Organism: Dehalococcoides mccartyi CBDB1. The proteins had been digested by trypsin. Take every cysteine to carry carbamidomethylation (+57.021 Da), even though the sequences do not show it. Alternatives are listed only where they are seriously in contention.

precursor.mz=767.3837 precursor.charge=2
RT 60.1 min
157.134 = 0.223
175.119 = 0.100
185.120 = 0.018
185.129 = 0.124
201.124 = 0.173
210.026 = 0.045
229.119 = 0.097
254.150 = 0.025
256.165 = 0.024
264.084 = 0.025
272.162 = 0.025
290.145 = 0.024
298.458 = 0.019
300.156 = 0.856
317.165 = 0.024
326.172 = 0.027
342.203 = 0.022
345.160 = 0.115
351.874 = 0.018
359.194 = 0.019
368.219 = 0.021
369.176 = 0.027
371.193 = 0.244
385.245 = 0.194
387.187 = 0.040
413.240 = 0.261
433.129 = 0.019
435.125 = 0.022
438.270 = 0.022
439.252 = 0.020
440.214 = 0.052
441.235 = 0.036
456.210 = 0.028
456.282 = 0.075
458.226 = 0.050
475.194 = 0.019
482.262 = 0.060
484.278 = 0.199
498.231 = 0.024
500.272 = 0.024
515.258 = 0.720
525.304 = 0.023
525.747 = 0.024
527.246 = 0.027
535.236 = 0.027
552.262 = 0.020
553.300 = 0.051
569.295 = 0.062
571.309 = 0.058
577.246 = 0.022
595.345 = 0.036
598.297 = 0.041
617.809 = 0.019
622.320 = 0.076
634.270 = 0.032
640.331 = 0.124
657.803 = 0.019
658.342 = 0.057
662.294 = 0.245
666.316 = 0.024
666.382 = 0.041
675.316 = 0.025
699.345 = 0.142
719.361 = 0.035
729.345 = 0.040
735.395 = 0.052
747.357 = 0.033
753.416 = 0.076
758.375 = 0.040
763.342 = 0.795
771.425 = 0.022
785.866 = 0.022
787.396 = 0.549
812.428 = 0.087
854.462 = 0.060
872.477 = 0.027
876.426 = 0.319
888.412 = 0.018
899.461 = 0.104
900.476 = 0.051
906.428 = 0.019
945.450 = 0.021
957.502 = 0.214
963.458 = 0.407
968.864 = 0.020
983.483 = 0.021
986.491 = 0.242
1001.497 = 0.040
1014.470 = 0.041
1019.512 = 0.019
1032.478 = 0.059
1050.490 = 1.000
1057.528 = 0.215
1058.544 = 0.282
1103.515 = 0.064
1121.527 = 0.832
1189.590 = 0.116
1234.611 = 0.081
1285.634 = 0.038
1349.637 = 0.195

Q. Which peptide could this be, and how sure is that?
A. AIDIASSITM[+15.9949]PQDR, very strong

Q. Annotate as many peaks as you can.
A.
157.134 → a2
175.119 → y1
185.129 → b2
201.124 → SI internal
229.119 → ID internal
272.162 → a3
290.145 → y2
300.156 → b3
342.203 → IDI internal
359.194 → IASS internal
385.245 → a4
387.187 → DIAS internal
413.240 → b4
456.282 → a5
484.278 → b5
498.231 → y4-17
515.258 → y4
525.747 → y9^2
552.262 → y10-18^2
553.300 → b6-18
571.309 → b6
598.297 → y5-64
617.809 → y11^2
640.331 → b7-18
658.342 → b7
662.294 → y5
666.316 → y12-18^2
699.345 → y6-64
753.416 → b8-18
758.375 → prec-18^2
763.342 → y6
771.425 → b8
812.428 → y7-64
854.462 → b9-18
872.477 → b9
876.426 → y7
899.461 → y8-64
945.450 → y8-18
963.458 → y8
986.491 → y9-64
1001.497 → b10-18
1019.512 → b10
1032.478 → y9-18
1050.490 → y9
1057.528 → y10-64
1103.515 → y10-18
1121.527 → y10
1234.611 → y11
1285.634 → y12-64
1349.637 → y12